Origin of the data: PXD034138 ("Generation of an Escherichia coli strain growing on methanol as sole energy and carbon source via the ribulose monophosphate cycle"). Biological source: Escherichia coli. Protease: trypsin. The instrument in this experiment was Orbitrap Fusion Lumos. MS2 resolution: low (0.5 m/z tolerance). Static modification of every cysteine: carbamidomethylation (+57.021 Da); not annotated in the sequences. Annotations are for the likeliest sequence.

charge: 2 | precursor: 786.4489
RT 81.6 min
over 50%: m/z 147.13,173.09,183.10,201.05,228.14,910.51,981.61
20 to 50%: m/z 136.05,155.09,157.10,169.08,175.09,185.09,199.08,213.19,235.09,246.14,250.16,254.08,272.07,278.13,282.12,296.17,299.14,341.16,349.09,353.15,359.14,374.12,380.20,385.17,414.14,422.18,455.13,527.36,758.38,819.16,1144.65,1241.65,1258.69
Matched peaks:
imm Y	136.05
y1	147.13
a2	173.09
b2-H2O	183.10
b2	201.05
y2-H2O	228.14
y2	246.14
b3-H2O	296.17
y3-H2O	341.16
y3	359.14
y5	527.36
b7-NH3	758.38
y8	910.51
y9	981.61
y10	1144.65
y11-NH3	1241.65
y11	1258.69
Match: EALNYAINRPALVK (99%)
Molecular formula: C71H118N20O20
Monoisotopic mass: 1570.8831 Da
Precursor error: +0.1 ppm
Share of listed intensity explained: 53%
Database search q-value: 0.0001
Observed mass: 1570.883 Da
Order not fixed by the main ion series: E1-A2, I7-R9, P10-A11